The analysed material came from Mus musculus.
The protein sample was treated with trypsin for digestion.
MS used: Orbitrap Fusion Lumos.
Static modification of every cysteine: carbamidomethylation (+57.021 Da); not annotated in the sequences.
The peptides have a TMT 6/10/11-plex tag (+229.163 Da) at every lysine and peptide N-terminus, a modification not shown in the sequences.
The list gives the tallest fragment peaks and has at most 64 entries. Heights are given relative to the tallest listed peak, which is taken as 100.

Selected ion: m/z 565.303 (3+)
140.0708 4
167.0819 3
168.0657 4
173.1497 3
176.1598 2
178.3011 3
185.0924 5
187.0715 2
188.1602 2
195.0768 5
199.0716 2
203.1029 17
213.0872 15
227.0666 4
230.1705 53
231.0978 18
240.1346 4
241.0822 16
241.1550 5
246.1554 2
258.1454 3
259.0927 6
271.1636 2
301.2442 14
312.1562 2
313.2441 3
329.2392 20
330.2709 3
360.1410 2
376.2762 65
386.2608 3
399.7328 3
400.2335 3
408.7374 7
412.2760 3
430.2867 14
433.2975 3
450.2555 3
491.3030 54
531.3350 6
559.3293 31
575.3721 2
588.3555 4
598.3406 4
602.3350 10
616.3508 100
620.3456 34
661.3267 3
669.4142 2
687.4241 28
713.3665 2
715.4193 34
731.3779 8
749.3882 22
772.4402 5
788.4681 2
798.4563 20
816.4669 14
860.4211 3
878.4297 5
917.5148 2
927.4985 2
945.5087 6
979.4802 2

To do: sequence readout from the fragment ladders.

Precursor at m/z 565.303 and 3+, hence neutral mass 1692.887 Da.

For the y series, read from the C-terminus and start from water plus a proton (19.018):
y1 376.2762: +357.2584 = K(+229.16)
y2 491.3030: +115.0268 = D
y3 620.3456: +129.0426 = E
y4 749.3882: +129.0426 = E
y5 878.4297: +129.0415 = E
y6 979.4802: +101.0505 = T
Last y ion to MH+: 714.41 = a gap that this step does not resolve

Starting from a proton (1.007), the b series reads from the N-terminus:
b1 329.2392: +328.2319 = V with the terminal +229.16
b2 430.2867: +101.0475 = T
b3 559.3293: +129.0426 = E
b4 616.3508: +57.0215 = G
b5 715.4193: +99.0685 = V
b6 816.4669: +101.0476 = T
b7 945.5087: +129.0418 = E

The peptide that matches is VTEGVTEEEDK, with a calculated mass of 1692.882 Da.

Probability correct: 99%
Explained peaks: 187.0715 = int. EG; 203.1029 = int. TE-CO; 213.0872 = int. TE-H2O; 230.1705 = whole tag; 231.0978 = int. TE; 240.1346 = int. GVT-H2O; 241.0822 = int. EE-H2O; 246.1554 = y2++; 258.1454 = int. GVT; 259.0927 = int. EE; 301.2442 = a1; 329.2392 = b1; 360.1410 = int. TEE; 376.2762 = y1; 412.2760 = b2-H2O; 430.2867 = b2; 491.3030 = y2; 531.3350 = a3; 559.3293 = b3; 588.3555 = a4; 598.3406 = b4-H2O; 602.3350 = y3-H2O; 616.3508 = b4; 620.3456 = y3; 687.4241 = a5; 715.4193 = b5; 731.3779 = y4-H2O; 749.3882 = y4; 788.4681 = a6; 798.4563 = b6-H2O; 816.4669 = b6; 860.4211 = y5-H2O; 878.4297 = y5; 917.5148 = a7; 927.4985 = b7-H2O; 945.5087 = b7; 979.4802 = y6